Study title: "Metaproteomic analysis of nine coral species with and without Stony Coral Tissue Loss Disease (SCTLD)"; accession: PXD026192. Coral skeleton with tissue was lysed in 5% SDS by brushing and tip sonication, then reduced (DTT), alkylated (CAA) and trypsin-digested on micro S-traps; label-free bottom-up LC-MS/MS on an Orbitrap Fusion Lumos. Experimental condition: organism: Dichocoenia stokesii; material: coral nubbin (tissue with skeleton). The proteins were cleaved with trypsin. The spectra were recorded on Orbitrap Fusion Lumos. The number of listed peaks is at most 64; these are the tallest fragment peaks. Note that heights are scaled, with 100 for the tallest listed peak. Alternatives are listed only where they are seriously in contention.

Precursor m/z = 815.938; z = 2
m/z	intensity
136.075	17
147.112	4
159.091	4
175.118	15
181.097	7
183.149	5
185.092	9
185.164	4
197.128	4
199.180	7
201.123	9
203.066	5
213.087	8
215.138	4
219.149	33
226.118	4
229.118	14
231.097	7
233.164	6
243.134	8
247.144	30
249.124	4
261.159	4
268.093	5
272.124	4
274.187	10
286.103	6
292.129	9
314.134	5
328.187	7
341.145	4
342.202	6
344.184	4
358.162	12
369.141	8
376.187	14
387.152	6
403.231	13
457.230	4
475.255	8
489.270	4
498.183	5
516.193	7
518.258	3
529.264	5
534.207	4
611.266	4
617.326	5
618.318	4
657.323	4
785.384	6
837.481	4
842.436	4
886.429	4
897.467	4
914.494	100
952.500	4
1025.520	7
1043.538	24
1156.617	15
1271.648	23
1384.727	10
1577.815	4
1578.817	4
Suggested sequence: VFIDLEPTVVDEVR (99%)
Molecular formula: C74H119N17O24; Theoretical neutral mass: 1629.8614 Da; Share of listed intensity explained: 64%; Order taken from the database: V1-F2, P7-V9
Identified fragments:
y1	175.118
y2	274.187
y3	403.231
y4	518.258
y5	617.326
y8	914.494
y9	1043.538
y10	1156.617
y11	1271.648
y12	1384.727
b2	247.144
b4	475.255
y9-H2O	1025.520
b8-H2O	897.467
a2	219.149
internal TV	201.123
internal LE-CO	215.138
internal ID	229.118
internal FI-CO	233.164
internal LE	243.134
internal FI	261.159
internal IDL	342.202
internal DLE	358.162
internal FID	376.187
internal FIDL	489.270